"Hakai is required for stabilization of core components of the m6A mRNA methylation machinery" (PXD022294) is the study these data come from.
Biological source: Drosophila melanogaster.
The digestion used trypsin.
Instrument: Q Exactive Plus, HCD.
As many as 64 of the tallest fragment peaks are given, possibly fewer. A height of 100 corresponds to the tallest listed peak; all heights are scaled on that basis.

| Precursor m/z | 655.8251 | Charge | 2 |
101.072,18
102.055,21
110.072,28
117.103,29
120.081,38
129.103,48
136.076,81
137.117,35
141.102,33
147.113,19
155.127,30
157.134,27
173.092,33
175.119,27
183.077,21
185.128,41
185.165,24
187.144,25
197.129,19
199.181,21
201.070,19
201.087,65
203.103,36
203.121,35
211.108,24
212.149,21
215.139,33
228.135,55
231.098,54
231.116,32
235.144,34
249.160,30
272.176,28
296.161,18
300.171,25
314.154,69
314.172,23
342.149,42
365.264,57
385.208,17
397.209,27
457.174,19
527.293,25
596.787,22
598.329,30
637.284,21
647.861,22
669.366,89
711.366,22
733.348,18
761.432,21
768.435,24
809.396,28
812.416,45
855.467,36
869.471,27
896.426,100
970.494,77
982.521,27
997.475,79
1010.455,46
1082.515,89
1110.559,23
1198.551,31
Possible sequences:
  EALTSC(nem)TDPLK(+8): very high, 99%
Mods: N-ethylmaleimide on C6 and a heavy SILAC label on K11; Elemental formula: C49[13C]6H91N11[15N]2O21S; Calculated mass: 1309.6315 Da; Precursor error: +3.1 ppm; Share of listed intensity explained: 24%; Cleavages seen: 6 of 10; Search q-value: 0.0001; Taxon: Drosophila melanogaster; Measured neutral mass: 1309.636 Da; Residues whose order the peaks leave open: E1-A2, C6-D8, P9-L10
Assigned peaks: 102.055 a1; 137.117 y1-H2O; 155.127 y1; 173.092 a2; 183.077 b2-H2O; 201.087 b2; 296.161 b3-H2O; 314.172 b3; 365.264 y3; 397.209 b4-H2O; 809.396 y6; 896.426 y7; 997.475 y8; 1110.559 y9